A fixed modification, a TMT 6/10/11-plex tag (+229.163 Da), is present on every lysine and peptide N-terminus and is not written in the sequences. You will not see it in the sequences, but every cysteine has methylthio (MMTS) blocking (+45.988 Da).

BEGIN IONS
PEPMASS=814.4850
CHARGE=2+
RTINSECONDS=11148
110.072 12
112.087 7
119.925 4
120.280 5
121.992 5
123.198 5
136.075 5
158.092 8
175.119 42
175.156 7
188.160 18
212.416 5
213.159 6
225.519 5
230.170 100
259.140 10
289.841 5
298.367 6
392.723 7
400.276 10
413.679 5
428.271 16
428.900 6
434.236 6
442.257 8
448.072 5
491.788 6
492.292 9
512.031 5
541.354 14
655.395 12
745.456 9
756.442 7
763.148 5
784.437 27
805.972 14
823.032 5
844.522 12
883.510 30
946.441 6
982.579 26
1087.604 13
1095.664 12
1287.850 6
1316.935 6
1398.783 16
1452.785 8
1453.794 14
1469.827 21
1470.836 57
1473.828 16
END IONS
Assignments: [(175.119, "y1 +R"), (434.236, "y4 +SAT"), (745.456, "y7 +VIV"), (844.522, "y8 +V"), (1087.604, "y10 +NE"), (428.271, "b2 +PT"), (541.354, "b3 +L"), (655.395, "b4 +N"), (784.437, "b5 +E"), (883.510, "b6 +V"), (982.579, "b7 +V"), (1095.664, "b8 +I"), (158.092, "y1-NH3"), (259.140, "y2-NH3"), (400.276, "a2"), (756.442, "a5"), (805.972, "parent-NH3^2"), (112.087, "immonium R-NH3"), (230.170, "intact tag")]
Shortlist:
#1 PTLNEVVIVSATR, probability 99%
Monoisotopic mass: 1626.9508 Da
Intensity explained: 56%
Backbone bonds with an ion: 9 of 12
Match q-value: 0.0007
From protein: Acetyl-CoA acetyltransferase, mitochondrial (ACAT1, G1SIJ2)
Location: 37-49
Precursor neutral mass: 1626.955 Da

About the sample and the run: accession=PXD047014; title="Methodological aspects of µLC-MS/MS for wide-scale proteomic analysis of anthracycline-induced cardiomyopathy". In terms of species, the sample is from Oryctolagus cuniculus. Experimental condition: strain: New Zealand White; material: left ventricular myocardium; tmt channels: daunorubicin-treated and saline control, 3 animals each. enzyme=trypsin. The peptide ions were fragmented by HCD; the mass spectrometer was Q Exactive.